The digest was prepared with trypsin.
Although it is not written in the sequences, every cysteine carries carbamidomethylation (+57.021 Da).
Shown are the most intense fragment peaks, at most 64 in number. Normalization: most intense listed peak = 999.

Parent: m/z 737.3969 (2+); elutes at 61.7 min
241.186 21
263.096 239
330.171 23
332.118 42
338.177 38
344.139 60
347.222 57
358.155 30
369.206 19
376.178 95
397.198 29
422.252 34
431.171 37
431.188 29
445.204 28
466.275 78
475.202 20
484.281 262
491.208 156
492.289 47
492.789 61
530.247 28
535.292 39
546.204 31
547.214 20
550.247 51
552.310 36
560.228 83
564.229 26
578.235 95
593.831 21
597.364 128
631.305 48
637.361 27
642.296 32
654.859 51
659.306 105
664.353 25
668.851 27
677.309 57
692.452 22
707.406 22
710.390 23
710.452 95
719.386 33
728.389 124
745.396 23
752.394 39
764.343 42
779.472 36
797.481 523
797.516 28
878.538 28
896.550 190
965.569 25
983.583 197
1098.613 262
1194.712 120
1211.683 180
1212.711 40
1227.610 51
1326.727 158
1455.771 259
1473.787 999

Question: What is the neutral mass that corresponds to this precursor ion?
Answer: 1472.779 Da, which is the difference m/z − 1.00728 multiplied by 2.

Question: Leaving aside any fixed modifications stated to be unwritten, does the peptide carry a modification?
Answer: No modifications to list.

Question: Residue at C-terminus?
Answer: Residue: lysine (K).

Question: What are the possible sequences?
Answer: FDLDSVSLLHTVK (very strong)

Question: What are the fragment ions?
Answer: 263.096 (b_2), 338.177 (HTV internal), 347.222 (y_3), 376.178 (b_3), 431.171 (DLDS internal), 466.275 (y_4-H2O), 484.281 (y_4), 491.208 (b_4), 492.289 (y_9²⁺), 550.247 (a_5), 560.228 (b_5-H2O), 578.235 (b_5), 597.364 (y_5), 654.859 (y_12-H2O²⁺), 659.306 (b_6-H2O), 664.353 (b_12²⁺), 677.309 (b_6), 692.452 (y_6-H2O), 710.452 (y_6), 728.389 (p-H2O²⁺), 764.343 (b_7), 779.472 (y_7-H2O), 797.481 (y_7), 878.538 (y_8-H2O), 896.550 (y_8), 965.569 (y_9-H2O), 983.583 (y_9), 1098.613 (y_10), 1211.683 (y_11), 1326.727 (y_12), 1473.787 (p)

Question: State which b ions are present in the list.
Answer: b2, b3, b4, b5, b6, b7 and b12.